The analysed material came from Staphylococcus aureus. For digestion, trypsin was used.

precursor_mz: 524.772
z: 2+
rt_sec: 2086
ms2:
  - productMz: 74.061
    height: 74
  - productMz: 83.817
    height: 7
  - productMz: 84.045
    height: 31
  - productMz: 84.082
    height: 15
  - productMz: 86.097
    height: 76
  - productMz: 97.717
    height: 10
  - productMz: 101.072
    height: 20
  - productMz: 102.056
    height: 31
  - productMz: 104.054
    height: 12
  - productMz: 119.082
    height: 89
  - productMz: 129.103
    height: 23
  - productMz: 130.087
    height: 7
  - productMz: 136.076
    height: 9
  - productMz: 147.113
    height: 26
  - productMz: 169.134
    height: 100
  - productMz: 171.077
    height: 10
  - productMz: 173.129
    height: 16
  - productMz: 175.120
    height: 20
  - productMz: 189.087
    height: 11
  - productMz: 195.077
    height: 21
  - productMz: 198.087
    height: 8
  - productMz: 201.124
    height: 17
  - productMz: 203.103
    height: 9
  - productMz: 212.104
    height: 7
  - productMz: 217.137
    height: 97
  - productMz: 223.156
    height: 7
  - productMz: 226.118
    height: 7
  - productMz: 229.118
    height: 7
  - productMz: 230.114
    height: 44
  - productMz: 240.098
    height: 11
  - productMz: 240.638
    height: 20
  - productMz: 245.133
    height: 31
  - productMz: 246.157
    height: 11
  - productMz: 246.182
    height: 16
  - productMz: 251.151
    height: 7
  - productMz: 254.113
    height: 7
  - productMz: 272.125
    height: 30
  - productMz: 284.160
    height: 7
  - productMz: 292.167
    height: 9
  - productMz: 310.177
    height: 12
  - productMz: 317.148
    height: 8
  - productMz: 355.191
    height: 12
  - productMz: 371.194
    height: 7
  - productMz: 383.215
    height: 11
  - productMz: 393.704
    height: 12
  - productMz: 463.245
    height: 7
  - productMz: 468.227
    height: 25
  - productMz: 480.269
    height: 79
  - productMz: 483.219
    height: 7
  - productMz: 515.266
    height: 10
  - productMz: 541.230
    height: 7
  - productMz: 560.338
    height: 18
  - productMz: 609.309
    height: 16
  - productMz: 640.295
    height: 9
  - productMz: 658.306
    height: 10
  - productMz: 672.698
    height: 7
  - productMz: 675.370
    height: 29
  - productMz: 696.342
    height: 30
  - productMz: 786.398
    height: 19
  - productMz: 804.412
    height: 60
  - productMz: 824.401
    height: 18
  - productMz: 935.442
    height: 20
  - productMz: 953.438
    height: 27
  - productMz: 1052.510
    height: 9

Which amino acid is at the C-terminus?
K, lysine.

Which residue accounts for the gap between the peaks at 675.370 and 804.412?
A gap of 129.042 fits glutamate (E), residue mass 129.043.

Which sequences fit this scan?
LMEN[Deamidated]GKEVK (very high, 99%)

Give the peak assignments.
217.137: a2, 86.097: Imm-L/I, 804.412: y7, 245.133: b2, 84.045: Imm-E-H2O, 102.056: Imm-E, 675.370: y6, 147.113: y1, 468.227: y8(2+), 129.103: y1-H2O, 935.442: y8, 786.398: y7-H2O, 560.338: y5, 246.182: y2, 84.082: Imm-K-NH3, 104.054: Imm-M, 393.704: y7-H2O(2+), 130.087: y1-NH3

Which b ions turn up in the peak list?
b2.